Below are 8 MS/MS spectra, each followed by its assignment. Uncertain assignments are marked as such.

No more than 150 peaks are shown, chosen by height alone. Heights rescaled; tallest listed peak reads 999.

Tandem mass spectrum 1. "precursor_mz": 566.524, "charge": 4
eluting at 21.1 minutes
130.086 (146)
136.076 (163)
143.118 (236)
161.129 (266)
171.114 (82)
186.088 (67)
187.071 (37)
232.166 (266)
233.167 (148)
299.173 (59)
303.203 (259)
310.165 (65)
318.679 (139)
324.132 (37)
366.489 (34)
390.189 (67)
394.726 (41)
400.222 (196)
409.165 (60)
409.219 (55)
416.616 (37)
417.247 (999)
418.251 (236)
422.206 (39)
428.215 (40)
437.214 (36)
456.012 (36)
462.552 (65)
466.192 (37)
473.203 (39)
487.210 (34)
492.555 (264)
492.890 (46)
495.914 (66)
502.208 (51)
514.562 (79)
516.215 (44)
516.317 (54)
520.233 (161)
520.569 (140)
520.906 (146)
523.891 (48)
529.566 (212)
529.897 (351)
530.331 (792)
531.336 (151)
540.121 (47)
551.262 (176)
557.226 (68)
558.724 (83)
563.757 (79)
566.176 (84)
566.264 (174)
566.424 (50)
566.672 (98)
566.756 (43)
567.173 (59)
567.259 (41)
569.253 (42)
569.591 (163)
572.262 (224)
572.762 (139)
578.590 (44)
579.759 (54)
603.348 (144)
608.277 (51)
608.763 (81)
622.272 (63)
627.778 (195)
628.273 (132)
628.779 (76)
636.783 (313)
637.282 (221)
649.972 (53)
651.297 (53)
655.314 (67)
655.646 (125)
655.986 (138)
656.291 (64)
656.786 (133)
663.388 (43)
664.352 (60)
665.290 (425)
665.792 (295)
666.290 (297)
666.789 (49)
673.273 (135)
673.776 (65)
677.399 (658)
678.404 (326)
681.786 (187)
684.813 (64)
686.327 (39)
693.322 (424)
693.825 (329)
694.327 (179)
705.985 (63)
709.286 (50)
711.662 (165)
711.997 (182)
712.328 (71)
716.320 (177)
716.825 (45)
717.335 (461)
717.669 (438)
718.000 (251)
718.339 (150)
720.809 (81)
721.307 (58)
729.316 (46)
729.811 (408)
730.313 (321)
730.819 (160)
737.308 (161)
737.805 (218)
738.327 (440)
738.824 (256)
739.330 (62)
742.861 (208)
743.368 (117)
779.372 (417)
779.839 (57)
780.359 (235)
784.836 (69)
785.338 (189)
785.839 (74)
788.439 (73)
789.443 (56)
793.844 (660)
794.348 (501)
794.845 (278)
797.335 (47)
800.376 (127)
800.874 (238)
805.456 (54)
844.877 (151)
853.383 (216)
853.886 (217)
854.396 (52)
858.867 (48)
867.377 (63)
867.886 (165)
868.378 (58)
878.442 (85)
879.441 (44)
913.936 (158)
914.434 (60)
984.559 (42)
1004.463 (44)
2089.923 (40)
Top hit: LGEHNIEVLEGNEQFINAAK plus a calcium ion in place of two protons (+37.947 Da), site not determined
Est. probability: 25%
Peak identities:
516.317 → y5
663.388 → y6
686.327 → y12++
800.376 → y14++
913.936 → y16++
655.314 → y17+++
717.335 → y19+++
171.114 → b2
437.214 → b4
551.262 → b5
664.352 → b6
130.086 → y1-NH3
143.118 → a2
409.219 → a4
655.646 → y17+++ 13C
655.986 → y17+++ 13C2
717.669 → y19+++ 13C
718.000 → y19+++ 13C2
718.339 → y19+++ 13C3
800.874 → y14++ 13C
914.434 → y16++ 13C

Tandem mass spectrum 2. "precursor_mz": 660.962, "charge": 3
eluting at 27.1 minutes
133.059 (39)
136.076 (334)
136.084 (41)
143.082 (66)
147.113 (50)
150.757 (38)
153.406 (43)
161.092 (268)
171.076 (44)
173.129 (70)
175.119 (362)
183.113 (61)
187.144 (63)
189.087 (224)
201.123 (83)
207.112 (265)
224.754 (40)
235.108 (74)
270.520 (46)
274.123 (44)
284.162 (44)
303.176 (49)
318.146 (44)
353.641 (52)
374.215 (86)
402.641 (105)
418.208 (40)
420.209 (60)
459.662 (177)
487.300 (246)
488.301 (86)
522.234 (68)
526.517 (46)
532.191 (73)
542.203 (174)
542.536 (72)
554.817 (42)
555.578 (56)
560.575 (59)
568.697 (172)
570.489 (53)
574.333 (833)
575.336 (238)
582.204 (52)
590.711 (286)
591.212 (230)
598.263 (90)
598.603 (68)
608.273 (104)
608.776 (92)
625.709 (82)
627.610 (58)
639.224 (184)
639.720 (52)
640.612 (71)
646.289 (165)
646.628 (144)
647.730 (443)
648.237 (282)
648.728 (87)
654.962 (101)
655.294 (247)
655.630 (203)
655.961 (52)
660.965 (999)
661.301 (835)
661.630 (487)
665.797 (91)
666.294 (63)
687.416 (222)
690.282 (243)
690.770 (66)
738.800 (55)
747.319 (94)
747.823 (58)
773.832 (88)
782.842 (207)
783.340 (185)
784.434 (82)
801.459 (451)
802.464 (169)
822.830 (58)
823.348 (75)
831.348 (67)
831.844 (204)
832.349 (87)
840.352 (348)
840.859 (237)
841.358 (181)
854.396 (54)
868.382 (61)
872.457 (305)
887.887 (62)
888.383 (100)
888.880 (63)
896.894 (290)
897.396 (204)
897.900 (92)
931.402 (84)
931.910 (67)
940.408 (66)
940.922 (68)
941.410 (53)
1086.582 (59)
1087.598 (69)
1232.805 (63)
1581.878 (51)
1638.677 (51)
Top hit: TSIDAYDNFDNISLAQR with a potassium ion in place of a proton (+37.956 Da); the site is not settled
Est. probability: 90%
From protein: Clathrin heavy chain 1 (CLTC, Q00610) | Protein's organism: Homo sapiens
Peak identities:
175.119 → y1
303.176 → y2
374.215 → y3
487.300 → y4
574.333 → y5
687.416 → y6
801.459 → y7
665.797 → y11++
747.319 → y12++
782.842 → y13++
840.352 → y14++
560.575 → y14+++
896.894 → y15++
940.408 → y16++
189.087 → b2
784.434 → y7-NH3
738.800 → y12-NH3++
773.832 → y13-H2O++
831.348 → y14-H2O++
831.844 → y14-NH3++
887.887 → y15-H2O++
888.383 → y15-NH3++
931.402 → y16-H2O++
171.076 → b2-H2O
284.162 → b3-H2O
161.092 → a2
654.962 → prec-H2O+++
655.294 → prec-NH3+++
660.965 → prec+++
173.129 → internal SI-CO
183.113 → internal SI-H2O
201.123 → internal SI
207.112 → internal AY-CO
235.108 → internal AY
136.076 → imm. Y
488.301 → y4 13C
575.336 → y5 13C
655.630 → prec-NH3+++ 13C
655.961 → prec-NH3+++ 13C2
661.301 → prec+++ 13C
661.630 → prec+++ 13C2
666.294 → y11++ 13C
747.823 → y12++ 13C
783.340 → y13++ 13C
802.464 → y7 13C
832.349 → y14-NH3++ 13C
840.859 → y14++ 13C
841.358 → y14++ 13C2
888.880 → y15-NH3++ 13C
897.396 → y15++ 13C
897.900 → y15++ 13C2
931.910 → y16-H2O++ 13C

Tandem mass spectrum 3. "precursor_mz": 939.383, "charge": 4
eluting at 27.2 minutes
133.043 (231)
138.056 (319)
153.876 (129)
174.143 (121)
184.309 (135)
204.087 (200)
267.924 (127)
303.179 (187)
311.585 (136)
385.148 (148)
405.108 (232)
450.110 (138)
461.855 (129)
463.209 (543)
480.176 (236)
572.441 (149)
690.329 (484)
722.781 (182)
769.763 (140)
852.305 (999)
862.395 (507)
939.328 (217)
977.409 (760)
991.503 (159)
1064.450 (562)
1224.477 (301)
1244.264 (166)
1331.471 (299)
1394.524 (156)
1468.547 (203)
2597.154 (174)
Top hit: C[+57.0215]EC[+57.0215]PTGFSYNDLLLVC[+57.0215]EDIDEC[+57.0215]SN[+0.9840]GDNLC[+57.0215]QR
Est. probability: 90%
Modifications: carbamidomethylation on C1, carbamidomethylation on C3, carbamidomethylation on C16, carbamidomethylation on C22, deamidation on N24 and carbamidomethylation on C29 | Elemental formula: C151H232N42O60S5 | Calculated monoisotopic mass: 3753.4997 Da | Cleavages seen: 9 of 30 | From protein: Fibrillin-2 (FBN2, P35556) | Protein's organism: Homo sapiens | Order not shown by the fragments: C1-C3, P4-F7, S8-D11, L12-I19, D20-E21, N24-L28, Q30-R31
Peak identities:
303.179 → y2
463.209 → y3
977.409 → y8
1064.450 → y9
1224.477 → y10
1468.547 → y12
450.110 → b3
852.305 → b7
1331.471 → b11
133.043 → a1
405.108 → internal C[+57.0215]ED
480.176 → internal SYND

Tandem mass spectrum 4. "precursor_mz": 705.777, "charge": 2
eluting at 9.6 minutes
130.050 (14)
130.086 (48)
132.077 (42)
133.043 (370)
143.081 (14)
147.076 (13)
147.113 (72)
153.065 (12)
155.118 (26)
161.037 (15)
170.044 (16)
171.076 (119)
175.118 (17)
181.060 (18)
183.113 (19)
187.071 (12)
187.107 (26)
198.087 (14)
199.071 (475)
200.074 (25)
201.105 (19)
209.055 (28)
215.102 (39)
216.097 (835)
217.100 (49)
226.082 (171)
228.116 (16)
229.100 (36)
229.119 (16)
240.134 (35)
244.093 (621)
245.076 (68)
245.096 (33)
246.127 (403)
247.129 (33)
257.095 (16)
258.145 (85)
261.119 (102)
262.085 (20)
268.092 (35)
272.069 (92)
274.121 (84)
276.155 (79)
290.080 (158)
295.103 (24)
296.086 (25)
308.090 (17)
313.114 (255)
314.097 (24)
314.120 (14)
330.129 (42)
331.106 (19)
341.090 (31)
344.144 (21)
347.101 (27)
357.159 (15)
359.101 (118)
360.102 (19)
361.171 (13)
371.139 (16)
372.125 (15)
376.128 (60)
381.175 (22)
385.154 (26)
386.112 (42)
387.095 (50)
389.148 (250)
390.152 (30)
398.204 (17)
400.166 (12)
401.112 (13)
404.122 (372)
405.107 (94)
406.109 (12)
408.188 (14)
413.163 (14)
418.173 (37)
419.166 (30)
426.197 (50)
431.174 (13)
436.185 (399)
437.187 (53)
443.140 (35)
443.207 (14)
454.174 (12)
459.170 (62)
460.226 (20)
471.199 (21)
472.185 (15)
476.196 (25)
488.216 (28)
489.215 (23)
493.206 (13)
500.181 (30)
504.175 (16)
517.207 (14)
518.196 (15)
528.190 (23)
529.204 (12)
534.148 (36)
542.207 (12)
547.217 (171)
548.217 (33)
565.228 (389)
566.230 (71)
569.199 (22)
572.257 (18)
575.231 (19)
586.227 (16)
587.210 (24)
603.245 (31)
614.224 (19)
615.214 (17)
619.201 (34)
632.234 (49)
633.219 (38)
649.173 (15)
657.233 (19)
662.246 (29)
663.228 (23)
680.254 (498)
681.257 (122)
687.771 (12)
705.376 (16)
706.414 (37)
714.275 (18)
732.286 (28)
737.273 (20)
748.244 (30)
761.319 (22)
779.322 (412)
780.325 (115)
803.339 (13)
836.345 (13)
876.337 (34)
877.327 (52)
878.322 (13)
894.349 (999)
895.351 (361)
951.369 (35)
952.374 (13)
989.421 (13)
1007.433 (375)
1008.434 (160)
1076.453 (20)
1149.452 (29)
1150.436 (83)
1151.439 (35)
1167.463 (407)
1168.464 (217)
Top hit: [+57.0215]-GEC[+57.0215]IDVDEC[+57.0215]EK
Est. probability: 40%
Alternative assignments: GE[+57.0215]C[+57.0215]IDVDEC[+57.0215]EK (prob. 25%)
Peak identities, taking the likeliest candidate:
147.113 → y1
276.155 → y2
436.185 → y3
565.228 → y4
680.254 → y5
779.322 → y6
894.349 → y7
1007.433 → y8
1167.463 → y9
244.093 → b2
404.122 → b3
517.207 → b4
632.234 → b5
130.086 → y1-NH3
258.145 → y2-H2O
418.173 → y3-H2O
547.217 → y4-H2O
662.246 → y5-H2O
663.228 → y5-NH3
761.319 → y6-H2O
876.337 → y7-H2O
877.327 → y7-NH3
989.421 → y8-H2O
1149.452 → y9-H2O
1150.436 → y9-NH3
575.231 → y9-H2O++
226.082 → b2-H2O
386.112 → b3-H2O
614.224 → b5-H2O
216.097 → a2
376.128 → a3
489.215 → a4
187.107 → internal DV-CO
215.102 → internal DV
229.119 → internal ID
245.076 → internal DE
246.127 → internal C[+57.0215]I-CO
262.085 → internal EC[+57.0215]-CO
272.069 → internal EC[+57.0215]-H2O
274.121 → internal C[+57.0215]I
290.080 → internal EC[+57.0215]
330.129 → internal DVD
344.144 → internal VDE
387.095 → internal DEC[+57.0215]-H2O
389.148 → internal C[+57.0215]ID
405.107 → internal DEC[+57.0215]
459.170 → internal DVDE
488.216 → internal C[+57.0215]IDV
504.175 → internal VDEC[+57.0215]
534.148 → internal DEC[+57.0215]E
133.043 → imm. C(cam)
217.100 → a2 13C
245.096 → b2 13C
247.129 → internal C[+57.0215]I-CO 13C
390.152 → internal C[+57.0215]ID 13C
406.109 → internal DEC[+57.0215] 13C
437.187 → y3 13C
548.217 → y4-H2O 13C
566.230 → y4 13C
681.257 → y5 13C
780.325 → y6 13C
878.322 → y7-NH3 13C
895.351 → y7 13C
1008.434 → y8 13C
1151.439 → y9-NH3 13C
1168.464 → y9 13C

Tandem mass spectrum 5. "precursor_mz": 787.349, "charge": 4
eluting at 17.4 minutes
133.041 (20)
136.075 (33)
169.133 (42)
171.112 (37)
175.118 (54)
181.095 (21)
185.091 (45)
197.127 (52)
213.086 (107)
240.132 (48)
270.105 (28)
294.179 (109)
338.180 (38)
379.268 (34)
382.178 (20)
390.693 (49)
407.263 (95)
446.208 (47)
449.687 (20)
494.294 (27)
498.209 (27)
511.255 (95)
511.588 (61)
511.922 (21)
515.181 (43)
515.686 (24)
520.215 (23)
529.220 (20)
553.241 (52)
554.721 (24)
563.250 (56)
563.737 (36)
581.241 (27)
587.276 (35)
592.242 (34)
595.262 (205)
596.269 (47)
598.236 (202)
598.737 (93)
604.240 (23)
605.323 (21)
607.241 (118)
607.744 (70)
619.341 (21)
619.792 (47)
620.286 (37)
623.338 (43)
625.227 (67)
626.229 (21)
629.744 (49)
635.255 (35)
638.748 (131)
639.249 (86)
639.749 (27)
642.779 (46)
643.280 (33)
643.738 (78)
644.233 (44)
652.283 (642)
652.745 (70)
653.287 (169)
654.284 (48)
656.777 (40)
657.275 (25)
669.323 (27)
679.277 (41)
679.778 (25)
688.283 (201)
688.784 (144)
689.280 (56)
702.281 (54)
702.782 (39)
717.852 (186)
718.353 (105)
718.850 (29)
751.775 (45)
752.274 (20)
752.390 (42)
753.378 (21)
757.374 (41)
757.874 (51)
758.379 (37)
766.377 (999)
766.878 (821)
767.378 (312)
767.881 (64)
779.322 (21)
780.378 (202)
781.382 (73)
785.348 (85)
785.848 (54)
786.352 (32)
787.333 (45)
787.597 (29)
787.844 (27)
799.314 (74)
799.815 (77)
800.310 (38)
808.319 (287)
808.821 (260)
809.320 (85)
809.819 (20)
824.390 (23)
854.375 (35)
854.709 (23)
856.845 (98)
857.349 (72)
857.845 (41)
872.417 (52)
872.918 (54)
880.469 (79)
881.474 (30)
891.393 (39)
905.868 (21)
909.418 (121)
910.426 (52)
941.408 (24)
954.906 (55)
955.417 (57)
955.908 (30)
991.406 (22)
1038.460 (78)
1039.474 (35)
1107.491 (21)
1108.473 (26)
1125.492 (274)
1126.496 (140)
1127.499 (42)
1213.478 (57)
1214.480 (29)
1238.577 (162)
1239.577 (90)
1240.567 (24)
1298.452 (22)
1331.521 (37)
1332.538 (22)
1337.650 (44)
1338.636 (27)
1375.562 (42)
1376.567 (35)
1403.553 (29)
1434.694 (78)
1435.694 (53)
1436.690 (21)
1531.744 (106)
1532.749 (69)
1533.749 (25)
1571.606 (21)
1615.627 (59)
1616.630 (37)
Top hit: IGFGPDPTFSSC[+57.0215]VPDPPVISEEKGPC[+57.0215]YR and a calcium ion in place of two protons (+37.947 Da), position not fixed by the fragments
Est. probability: 90%
From protein: Latent-transforming growth factor beta-binding protein 1 (LTBP1, Q14766) | Protein's organism: Homo sapiens
Peak identities:
175.118 → y1
338.180 → y2
498.209 → y3
595.262 → y4
652.283 → y5
780.378 → y6
390.693 → y6++
909.418 → y7
1038.460 → y8
1125.492 → y9
563.250 → y9++
1238.577 → y10
619.792 → y10++
1337.650 → y11
669.323 → y11++
1434.694 → y12
717.852 → y12++
1531.744 → y13
766.377 → y13++
511.255 → y13+++
872.417 → y15++
171.112 → b2
625.227 → b6
1403.553 → b13
1615.627 → b15
635.255 → y5-NH3
382.178 → y6-NH3++
446.208 → y7-H2O++
1107.491 → y9-H2O
1108.473 → y9-NH3
757.374 → y13-H2O++
1375.562 → a13
169.133 → internal VP-CO
185.091 → internal PD-CO
197.127 → internal VP
213.086 → internal PD
294.179 → internal PPV
407.263 → internal PPVI
494.294 → internal PPVIS
619.341 → internal PDPPVI
623.338 → internal PPVISE
133.041 → imm. C(cam)
136.075 → imm. Y
511.588 → y13+++ 13C
511.922 → y13+++ 13C2
596.269 → y4 13C
626.229 → b6 13C
653.287 → y5 13C
654.284 → y5 13C2
718.353 → y12++ 13C
718.850 → y12++ 13C2
757.874 → y13-H2O++ 13C
758.379 → y13-H2O++ 13C2
766.878 → y13++ 13C
767.378 → y13++ 13C2
767.881 → y13++ 13C3
781.382 → y6 13C
872.918 → y15++ 13C
910.426 → y7 13C
1126.496 → y9 13C
1127.499 → y9 13C2
1239.577 → y10 13C
1376.567 → a13 13C
1435.694 → y12 13C
1436.690 → y12 13C2
1532.749 → y13 13C
1533.749 → y13 13C2
1616.630 → b15 13C

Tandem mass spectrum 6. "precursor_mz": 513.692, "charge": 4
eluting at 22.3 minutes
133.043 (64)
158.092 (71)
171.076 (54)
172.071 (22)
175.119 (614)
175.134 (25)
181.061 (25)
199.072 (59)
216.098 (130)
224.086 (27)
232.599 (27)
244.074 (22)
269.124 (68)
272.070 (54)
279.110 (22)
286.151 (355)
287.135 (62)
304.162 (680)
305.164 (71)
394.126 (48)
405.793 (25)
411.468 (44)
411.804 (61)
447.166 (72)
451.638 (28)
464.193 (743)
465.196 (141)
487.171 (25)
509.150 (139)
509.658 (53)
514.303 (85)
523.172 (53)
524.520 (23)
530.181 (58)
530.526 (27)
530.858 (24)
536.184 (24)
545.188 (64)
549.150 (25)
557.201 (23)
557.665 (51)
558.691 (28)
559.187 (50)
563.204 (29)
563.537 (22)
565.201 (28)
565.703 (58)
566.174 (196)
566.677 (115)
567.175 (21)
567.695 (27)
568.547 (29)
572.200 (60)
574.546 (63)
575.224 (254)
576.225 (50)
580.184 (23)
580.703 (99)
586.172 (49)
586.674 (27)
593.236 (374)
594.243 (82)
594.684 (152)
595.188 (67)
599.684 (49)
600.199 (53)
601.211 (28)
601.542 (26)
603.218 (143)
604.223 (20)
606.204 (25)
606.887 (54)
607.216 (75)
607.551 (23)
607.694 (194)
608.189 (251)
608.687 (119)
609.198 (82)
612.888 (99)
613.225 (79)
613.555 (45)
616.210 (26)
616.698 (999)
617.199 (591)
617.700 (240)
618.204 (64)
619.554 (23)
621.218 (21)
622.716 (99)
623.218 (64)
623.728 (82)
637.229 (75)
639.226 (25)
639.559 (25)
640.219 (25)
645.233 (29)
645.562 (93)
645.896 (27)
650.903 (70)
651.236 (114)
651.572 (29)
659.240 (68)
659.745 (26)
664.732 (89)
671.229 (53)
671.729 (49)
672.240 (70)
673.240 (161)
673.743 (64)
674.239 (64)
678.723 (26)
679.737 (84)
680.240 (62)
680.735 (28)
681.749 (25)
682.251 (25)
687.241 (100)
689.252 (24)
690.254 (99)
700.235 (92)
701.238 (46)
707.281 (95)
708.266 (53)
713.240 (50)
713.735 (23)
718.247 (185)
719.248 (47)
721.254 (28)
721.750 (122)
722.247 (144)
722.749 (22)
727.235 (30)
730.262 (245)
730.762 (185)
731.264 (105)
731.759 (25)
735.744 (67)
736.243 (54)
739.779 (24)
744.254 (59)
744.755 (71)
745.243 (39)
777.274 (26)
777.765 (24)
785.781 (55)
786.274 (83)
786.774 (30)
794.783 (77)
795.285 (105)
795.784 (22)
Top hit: TNDDQTMC[+57.0215]LDINEC[+57.0215]ER and a calcium ion in place of two protons (+37.947 Da), position not fixed by the fragments
Est. probability: 90%
From protein: Fibrillin-1 (FBN1, P35555) | Protein's organism: Homo sapiens
Peak identities:
175.119 → y1
304.162 → y2
464.193 → y3
232.599 → y3++
593.236 → y4
707.281 → y5
487.171 → y7++
623.728 → y9++
689.252 → y10++
739.779 → y11++
216.098 → b2
158.092 → y1-NH3
286.151 → y2-H2O
287.135 → y2-NH3
447.166 → y3-NH3
224.086 → y3-NH3++
575.224 → y4-H2O
690.254 → y5-NH3
795.285 → y12-NH3++
199.072 → b2-NH3
133.043 → imm. C(cam)
305.164 → y2 13C
465.196 → y3 13C
576.225 → y4-H2O 13C
594.243 → y4 13C
795.784 → y12-NH3++ 13C

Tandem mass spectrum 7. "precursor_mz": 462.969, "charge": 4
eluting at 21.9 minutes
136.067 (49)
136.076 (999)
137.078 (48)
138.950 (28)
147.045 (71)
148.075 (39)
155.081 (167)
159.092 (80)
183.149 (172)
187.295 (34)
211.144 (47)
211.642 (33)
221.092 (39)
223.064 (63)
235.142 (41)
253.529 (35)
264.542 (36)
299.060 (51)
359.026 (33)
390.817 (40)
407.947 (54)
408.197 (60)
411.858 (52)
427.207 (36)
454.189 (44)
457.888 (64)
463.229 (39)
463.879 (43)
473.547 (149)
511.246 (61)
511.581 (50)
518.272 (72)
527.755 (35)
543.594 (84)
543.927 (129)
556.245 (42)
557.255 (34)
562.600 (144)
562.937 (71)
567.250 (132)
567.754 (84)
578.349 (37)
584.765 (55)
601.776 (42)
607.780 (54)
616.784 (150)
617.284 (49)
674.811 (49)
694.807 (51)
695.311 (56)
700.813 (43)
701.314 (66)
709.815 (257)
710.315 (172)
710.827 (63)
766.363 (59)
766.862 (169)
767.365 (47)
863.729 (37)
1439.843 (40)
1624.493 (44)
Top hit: YGPIADVSIVYDQQSR, carrying a calcium ion in place of two protons (+37.947 Da) at an undetermined site
Est. probability: 40%
Peak identities:
518.272 → y4
567.250 → y9++
616.784 → y10++
709.815 → y12++
766.363 → y13++
407.947 → y14++++
221.092 → b2
607.780 → y10-H2O++
700.813 → y12-H2O++
155.081 → internal GP
183.149 → internal PI-CO
211.144 → internal PI
136.076 → imm. Y
137.078 → imm. Y 13C
408.197 → y14++++ 13C
567.754 → y9++ 13C
617.284 → y10++ 13C
701.314 → y12-H2O++ 13C
710.315 → y12++ 13C

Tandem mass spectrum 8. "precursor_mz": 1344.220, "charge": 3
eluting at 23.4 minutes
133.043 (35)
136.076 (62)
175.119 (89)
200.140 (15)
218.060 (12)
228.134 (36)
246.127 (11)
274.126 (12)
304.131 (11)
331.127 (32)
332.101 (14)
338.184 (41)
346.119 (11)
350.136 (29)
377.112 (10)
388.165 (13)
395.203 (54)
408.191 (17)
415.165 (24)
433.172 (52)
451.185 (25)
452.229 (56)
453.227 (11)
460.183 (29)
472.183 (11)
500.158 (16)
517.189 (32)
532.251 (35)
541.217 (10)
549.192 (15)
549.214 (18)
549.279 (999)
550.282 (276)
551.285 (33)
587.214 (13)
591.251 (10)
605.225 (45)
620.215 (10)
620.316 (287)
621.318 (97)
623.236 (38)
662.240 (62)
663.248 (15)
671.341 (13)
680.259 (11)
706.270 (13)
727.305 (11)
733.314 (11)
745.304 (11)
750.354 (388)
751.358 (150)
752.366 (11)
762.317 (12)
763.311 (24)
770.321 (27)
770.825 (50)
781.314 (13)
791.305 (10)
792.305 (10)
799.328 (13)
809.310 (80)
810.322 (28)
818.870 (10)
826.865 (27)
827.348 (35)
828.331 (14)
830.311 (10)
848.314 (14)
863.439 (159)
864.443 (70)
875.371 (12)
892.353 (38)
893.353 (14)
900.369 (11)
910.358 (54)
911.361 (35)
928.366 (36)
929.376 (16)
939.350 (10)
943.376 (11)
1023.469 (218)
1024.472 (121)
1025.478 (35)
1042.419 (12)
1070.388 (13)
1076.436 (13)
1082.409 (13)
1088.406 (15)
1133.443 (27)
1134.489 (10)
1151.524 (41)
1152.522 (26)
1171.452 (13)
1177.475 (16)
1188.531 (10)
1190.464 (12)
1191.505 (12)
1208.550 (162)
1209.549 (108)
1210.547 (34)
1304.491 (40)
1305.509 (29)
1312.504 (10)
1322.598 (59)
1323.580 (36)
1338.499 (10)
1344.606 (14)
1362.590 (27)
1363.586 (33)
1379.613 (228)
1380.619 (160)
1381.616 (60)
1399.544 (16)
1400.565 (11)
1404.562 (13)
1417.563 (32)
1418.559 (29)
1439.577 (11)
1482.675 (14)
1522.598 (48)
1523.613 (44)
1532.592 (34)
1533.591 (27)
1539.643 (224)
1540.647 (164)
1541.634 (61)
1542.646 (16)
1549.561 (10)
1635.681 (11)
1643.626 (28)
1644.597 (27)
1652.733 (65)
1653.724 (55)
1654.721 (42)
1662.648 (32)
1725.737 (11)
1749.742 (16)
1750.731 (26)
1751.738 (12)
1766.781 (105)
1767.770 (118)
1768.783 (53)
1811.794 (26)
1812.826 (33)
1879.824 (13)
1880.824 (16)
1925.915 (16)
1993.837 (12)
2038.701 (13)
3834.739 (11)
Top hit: no confident match

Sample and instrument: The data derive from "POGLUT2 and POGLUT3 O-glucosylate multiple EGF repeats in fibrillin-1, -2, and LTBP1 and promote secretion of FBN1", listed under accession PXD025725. The sample comes from Homo sapiens. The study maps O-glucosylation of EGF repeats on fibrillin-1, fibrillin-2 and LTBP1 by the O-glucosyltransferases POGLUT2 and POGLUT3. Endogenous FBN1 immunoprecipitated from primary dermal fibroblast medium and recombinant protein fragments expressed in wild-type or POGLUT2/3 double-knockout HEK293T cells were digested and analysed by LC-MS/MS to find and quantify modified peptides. The protease used was trypsin. The instrument was Q Exactive, and the fragmentation method was HCD.